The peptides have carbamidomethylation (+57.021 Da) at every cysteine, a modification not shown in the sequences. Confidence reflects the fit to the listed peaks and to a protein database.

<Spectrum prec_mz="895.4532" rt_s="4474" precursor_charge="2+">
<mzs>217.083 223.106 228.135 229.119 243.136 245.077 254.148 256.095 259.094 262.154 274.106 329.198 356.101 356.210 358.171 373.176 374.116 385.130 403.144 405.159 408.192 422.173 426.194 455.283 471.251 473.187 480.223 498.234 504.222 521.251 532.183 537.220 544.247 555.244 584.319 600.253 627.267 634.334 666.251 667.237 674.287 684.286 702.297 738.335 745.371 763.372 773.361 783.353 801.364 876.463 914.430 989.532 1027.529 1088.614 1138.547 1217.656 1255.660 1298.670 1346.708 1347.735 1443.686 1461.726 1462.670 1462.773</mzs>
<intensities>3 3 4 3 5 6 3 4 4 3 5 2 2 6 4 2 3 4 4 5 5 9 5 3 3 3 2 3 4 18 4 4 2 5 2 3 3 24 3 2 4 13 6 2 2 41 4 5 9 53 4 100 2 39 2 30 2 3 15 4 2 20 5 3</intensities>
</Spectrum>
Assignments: int(TD) (217.083), b3 (228.135), int(EV) (229.119), int(IE) (243.136), int(DE) (245.077), int(GTD-H2O) (256.095), int(EE) (259.094), y2 (262.154), int(GTD) (274.106), int(GTDE) (403.144), y3-NH3 (405.159), y3 (422.173), b5-H2O (426.194), int(DEEV) (473.187), y4-NH3 (504.222), y4 (521.251), b6-H2O (555.244), y5 (634.334), b7-H2O (684.286), b7 (702.297), y6-H2O (745.371), y6 (763.372), b8-H2O (783.353), b8 (801.364), y7 (876.463), b9 (914.430), y8 (989.532), b10 (1027.529), y9 (1088.614), b11-H2O (1138.547), y10 (1217.656), y11 (1346.708), y12 (1461.726)
Best match: GLGTDEEVLIEIVCSR (99%)
Mods: only the fixed ones
Elemental formula: C75H128N20O28S
Intensity explained: 82%
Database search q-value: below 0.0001
Order not shown by the fragments: G1-G3, S15-R16

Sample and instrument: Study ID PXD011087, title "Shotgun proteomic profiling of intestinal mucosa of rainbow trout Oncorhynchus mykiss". The biological source of the sample is Oncorhynchus mykiss. Sample details: material: posterior intestinal mucosa; treatment: Yersinia ruckeri biotype 1 (CSF007-82) bath exposure; time: 3 days post exposure; extract: FASP tryptic digest. The peptides come from proteins digested with trypsin. Data were collected on TripleTOF 5600.